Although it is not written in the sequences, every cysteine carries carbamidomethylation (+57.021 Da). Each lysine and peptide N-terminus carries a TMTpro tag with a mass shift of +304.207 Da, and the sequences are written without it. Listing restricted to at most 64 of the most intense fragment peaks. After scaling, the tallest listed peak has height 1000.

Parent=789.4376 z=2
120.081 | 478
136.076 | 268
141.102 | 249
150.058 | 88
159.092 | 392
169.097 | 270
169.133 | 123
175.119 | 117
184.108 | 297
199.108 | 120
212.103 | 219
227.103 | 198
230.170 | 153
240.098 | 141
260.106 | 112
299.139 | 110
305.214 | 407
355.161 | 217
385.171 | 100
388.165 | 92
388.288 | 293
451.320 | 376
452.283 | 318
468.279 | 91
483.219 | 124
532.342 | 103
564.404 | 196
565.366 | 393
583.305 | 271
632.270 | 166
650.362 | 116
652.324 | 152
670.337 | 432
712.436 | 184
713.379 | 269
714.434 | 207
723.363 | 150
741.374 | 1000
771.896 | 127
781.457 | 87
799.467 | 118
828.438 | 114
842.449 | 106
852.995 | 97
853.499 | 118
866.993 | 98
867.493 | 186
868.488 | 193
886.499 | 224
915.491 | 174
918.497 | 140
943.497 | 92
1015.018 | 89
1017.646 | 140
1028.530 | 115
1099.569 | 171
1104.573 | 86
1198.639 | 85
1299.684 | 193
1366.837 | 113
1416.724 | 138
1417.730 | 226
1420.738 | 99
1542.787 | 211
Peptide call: NLMGMFEK
Certainty: less likely
Annotation:
120.081 | 478 <imm(F)>
136.076 | 268 <?>
141.102 | 249 <?>
150.058 | 88 <?>
159.092 | 392 <?>
169.097 | 270 <?>
169.133 | 123 <?>
175.119 | 117 <?>
184.108 | 297 <?>
199.108 | 120 <?>
212.103 | 219 <?>
227.103 | 198 <?>
230.170 | 153 <?>
240.098 | 141 <?>
260.106 | 112 <?>
299.139 | 110 <?>
305.214 | 407 <tag ion>
355.161 | 217 <?>
385.171 | 100 <?>
388.165 | 92 <?>
388.288 | 293 <?>
451.320 | 376 <y1>
452.283 | 318 <?>
468.279 | 91 <?>
483.219 | 124 <?>
532.342 | 103 <b2>
564.404 | 196 <?>
565.366 | 393 <?>
583.305 | 271 <?>
632.270 | 166 <?>
650.362 | 116 <?>
652.324 | 152 <?>
670.337 | 432 <?>
712.436 | 184 <?>
713.379 | 269 <?>
714.434 | 207 <?>
723.363 | 150 <?>
741.374 | 1000 <?>
771.896 | 127 <?>
781.457 | 87 <?>
799.467 | 118 <?>
828.438 | 114 <?>
842.449 | 106 <?>
852.995 | 97 <?>
853.499 | 118 <?>
866.993 | 98 <?>
867.493 | 186 <?>
868.488 | 193 <?>
886.499 | 224 <?>
915.491 | 174 <y5>
918.497 | 140 <?>
943.497 | 92 <?>
1015.018 | 89 <?>
1017.646 | 140 <?>
1028.530 | 115 <y6-H2O>
1099.569 | 171 <?>
1104.573 | 86 <?>
1198.639 | 85 <?>
1299.684 | 193 <?>
1366.837 | 113 <?>
1416.724 | 138 <?>
1417.730 | 226 <?>
1420.738 | 99 <?>
1542.787 | 211 <?>

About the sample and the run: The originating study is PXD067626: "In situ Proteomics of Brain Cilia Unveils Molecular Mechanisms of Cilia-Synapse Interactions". The biological source of the sample is Mus musculus. Experimental condition: extract: streptavidin-enriched biotinylated proteins; fraction: fraction 10. The peptides result from digestion with trypsin. Precursors were fragmented using HCD.